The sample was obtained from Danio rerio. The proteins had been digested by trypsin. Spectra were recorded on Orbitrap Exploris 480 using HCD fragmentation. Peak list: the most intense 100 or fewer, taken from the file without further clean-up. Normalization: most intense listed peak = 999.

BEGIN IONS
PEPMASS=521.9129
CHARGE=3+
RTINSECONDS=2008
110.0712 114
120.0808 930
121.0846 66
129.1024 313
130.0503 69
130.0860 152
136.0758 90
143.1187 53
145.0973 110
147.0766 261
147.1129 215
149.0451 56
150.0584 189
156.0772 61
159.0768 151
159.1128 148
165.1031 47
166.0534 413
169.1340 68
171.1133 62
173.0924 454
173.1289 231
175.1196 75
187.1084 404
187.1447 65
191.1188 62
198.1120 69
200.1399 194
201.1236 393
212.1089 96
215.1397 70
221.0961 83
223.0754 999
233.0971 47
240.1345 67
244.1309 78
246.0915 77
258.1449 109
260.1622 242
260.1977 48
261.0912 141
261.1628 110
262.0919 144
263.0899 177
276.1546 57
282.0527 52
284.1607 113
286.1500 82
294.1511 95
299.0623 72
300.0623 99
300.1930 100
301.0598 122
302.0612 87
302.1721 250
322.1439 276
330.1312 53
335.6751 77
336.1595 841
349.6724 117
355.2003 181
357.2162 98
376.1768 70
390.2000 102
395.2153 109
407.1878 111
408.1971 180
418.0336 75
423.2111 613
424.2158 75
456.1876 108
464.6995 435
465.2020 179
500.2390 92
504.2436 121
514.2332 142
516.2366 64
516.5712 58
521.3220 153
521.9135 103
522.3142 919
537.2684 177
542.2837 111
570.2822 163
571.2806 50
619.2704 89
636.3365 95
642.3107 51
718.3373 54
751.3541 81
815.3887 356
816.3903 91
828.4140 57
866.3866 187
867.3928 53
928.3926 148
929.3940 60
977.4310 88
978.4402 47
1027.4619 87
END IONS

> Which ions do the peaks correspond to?
  147.1129 y1 +K
  276.1546 y2 +E
  390.2000 y3 +N
  537.2684 y4 +F
  636.3365 y5 +V
  866.3866 y7 +DD
  286.1500 b2 +RE
  423.2111 b3 +H
  212.1089 b3++
  570.2822 b4 +F
  349.6724 b5++ +Q
  407.1878 b6++ +D
  928.3926 b7 +D
  464.6995 b7++
  1027.4619 b8 +V
  514.2332 b8++
  129.1024 y1-H2O
  130.0860 y1-NH3
  258.1449 y2-H2O
  977.4310 y8-NH3
  456.1876 b7-NH3++
  395.2153 a3
  542.2837 a4
  516.2366 p-NH3+++
  521.9135 p+++
  330.1312 internal DDV
  110.0712 imm H
  120.0808 imm F
  121.0846 imm F iso1
  424.2158 b3 iso1
  465.2020 b7++ iso1
  516.5712 p-NH3+++ iso1
  571.2806 b4 iso1
  867.3928 y7 iso1
  929.3940 b7 iso1
  978.4402 y8-NH3 iso1

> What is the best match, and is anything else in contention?
#1 REHFQDDVFNEK: 99%

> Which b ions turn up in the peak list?
b2, b3, b4, b5, b6, b7 and b8.

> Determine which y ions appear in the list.
y1, y2, y3, y4, y5 and y7.

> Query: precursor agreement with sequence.
The expected m/z is 521.9111, making the error +3.5 ppm.